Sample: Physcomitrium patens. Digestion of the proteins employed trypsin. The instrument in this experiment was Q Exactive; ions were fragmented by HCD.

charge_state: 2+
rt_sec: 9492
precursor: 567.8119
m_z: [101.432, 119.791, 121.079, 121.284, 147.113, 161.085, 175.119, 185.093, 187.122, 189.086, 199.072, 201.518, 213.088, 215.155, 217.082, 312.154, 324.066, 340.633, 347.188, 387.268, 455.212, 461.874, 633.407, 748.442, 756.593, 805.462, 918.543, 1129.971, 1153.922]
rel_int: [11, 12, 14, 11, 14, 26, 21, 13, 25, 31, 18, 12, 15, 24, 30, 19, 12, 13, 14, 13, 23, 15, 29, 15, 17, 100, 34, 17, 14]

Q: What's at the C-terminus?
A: Arginine, written R.

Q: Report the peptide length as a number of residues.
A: Residue count: 10.

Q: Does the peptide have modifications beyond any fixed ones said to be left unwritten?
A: No, none to report.

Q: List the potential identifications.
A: DTLGDFVVLR
Certainty: high

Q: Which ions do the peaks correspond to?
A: {"175.119": "y1 +R", "387.268": "y3 +VL", "633.407": "y5 +FV", "748.442": "y6 +D", "805.462": "y7 +G", "918.543": "y8 +L", "217.082": "b2 +DT", "199.072": "b2-H2O", "312.154": "b3-H2O", "189.086": "a2"}

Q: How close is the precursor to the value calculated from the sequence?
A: The theoretical m/z is 567.8113, which gives an error of +1.0 ppm.

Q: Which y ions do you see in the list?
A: y1, y3, y5, y6, y7 and y8.